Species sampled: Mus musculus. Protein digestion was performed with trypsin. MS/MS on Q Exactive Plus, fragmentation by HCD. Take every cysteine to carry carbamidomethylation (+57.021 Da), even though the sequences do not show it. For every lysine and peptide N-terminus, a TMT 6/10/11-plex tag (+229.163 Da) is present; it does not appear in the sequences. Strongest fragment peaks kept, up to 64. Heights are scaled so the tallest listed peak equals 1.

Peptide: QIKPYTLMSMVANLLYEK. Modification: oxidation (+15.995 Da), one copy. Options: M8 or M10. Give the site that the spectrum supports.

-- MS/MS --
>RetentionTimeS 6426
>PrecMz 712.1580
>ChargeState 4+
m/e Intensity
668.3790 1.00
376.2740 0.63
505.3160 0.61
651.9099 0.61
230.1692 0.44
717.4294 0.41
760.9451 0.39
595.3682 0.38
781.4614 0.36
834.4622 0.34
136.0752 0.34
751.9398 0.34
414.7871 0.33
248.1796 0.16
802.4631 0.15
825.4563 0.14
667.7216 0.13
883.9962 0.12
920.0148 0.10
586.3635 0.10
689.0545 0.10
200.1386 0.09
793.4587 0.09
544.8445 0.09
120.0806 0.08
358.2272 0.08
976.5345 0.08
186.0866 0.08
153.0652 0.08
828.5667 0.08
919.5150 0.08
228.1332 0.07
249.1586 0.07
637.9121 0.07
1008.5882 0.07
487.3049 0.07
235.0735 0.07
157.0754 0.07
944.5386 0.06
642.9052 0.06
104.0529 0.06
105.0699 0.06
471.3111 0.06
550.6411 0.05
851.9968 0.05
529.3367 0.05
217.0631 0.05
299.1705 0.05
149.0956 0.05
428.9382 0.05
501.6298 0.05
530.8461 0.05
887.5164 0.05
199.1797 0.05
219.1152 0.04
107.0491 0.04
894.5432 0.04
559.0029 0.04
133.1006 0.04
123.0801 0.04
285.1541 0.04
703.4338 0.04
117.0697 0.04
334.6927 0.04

The observation of b8(2+) at 717.4294 and b9(2+) at 760.9451 is consistent with M10 and inconsistent with M8. Localized to M10: QIKPYTLMSM(+15.99)VANLLYEK.

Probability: 98%
Matched peaks: 104.0529 [imm. M], 136.0752 [imm. Y], 186.0866 [internal AN], 200.1386 [internal NL-28], 217.0631 [internal SM(+15.99)-18], 228.1332 [internal NL], 230.1692 [whole tag], 235.0735 [internal SM(+15.99)], 285.1541 [internal VAN], 299.1705 [internal ANL], 334.6927 [y3(2+)], 358.2272 [b1], 376.2740 [y1], 414.7871 [b3(2+)], 471.3111 [b2], 487.3049 [y2-18], 505.3160 [y2], 544.8445 [b5(2+)], 586.3635 [b6-18(2+)], 595.3682 [b6(2+)], 642.9052 [b7-18(2+)], 651.9099 [b7(2+)], 668.3790 [y3], 717.4294 [b8(2+)], 751.9398 [b9-18(2+)], 760.9451 [b9(2+)], 781.4614 [y4], 825.4563 [b10-18(2+)], 828.5667 [b3], 834.4622 [b10(2+)], 883.9962 [b11(2+)], 894.5432 [y5], 919.5150 [b12(2+)], 920.0148 [b12(2+) M+1], 976.5345 [b13(2+)], 1008.5882 [y6]